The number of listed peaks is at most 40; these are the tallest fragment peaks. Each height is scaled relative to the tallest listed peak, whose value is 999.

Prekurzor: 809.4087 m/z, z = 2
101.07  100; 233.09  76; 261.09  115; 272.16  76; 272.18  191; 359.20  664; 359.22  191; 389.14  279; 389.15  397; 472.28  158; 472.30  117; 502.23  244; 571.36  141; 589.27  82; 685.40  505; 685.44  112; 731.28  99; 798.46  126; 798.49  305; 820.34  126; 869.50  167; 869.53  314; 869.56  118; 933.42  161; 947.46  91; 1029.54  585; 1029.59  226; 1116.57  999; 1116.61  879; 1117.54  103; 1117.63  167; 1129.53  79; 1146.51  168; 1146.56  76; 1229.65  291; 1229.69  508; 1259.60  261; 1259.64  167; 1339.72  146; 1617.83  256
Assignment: MEQLSC(cam)AINVLSPR - 0.99
Calculated monoisotopic mass: 1616.8014 Da
Precursor error: +0.9 ppm
Share of listed intensity explained: 61%
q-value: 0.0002
Precursor neutral mass: 1616.803 Da
Fragment ions: 101.07 = Imm-Q; 261.09 = b2; 272.18 = y2; 359.20 = y3; 389.15 = b3; 472.30 = y4; 502.23 = b4; 571.36 = y5; 589.27 = b5; 685.40 = y6; 731.28 = b6-18; 798.49 = y7; 820.34 = b7; 869.53 = y8; 933.42 = b8; 1029.54 = y9; 1116.57 = y10; 1146.51 = b10; 1229.65 = y11; 1259.60 = b11; 1339.72 = y12-18

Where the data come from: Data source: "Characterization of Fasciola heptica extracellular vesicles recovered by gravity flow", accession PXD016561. The sample was taken from Fasciola hepatica. Recorded for this sample: material: extracellular vesicles from excretory-secretory products; time: adult stage, 5 h culture; extract: gravity flow dialysis isolation. Protein digestion was performed with trypsin.